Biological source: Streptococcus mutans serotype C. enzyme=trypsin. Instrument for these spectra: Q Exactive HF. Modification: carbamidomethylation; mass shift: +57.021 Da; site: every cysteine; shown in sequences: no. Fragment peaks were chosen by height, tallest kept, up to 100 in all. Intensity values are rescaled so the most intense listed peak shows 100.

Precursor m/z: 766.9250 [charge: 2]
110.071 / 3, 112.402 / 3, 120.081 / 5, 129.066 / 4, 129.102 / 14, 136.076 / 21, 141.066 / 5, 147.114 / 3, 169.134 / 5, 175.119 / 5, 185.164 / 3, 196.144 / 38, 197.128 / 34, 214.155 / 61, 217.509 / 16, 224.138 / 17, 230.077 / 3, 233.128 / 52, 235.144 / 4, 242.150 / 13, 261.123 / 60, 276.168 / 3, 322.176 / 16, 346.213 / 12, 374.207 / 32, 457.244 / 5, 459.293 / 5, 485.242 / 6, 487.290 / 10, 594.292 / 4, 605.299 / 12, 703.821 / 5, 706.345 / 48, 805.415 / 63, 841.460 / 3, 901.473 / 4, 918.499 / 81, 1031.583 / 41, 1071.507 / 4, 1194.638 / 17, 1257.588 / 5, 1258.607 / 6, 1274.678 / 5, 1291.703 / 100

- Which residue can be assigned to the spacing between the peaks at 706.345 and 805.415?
  Between the peaks lies a gap of 99.070, matching valine (V), for which the residue mass is 99.068.

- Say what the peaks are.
  136.076,immonium Y
175.119,y1
214.155,a2
224.138,b2-18
233.128,internal-PY-28
242.150,b2
261.123,internal-PY
276.168,y2
322.176,b3-17
374.207,internal-LPY
485.242,b4-17
487.290,internal-LPYI
605.299,y5
706.345,y6
805.415,y7
901.473,y8-17
918.499,y8
1031.583,y9
1194.638,y10
1274.678,y11-17
1291.703,y11

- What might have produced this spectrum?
  QLPYILVTNNTTR
Probability correct: 0.99
Also possible: none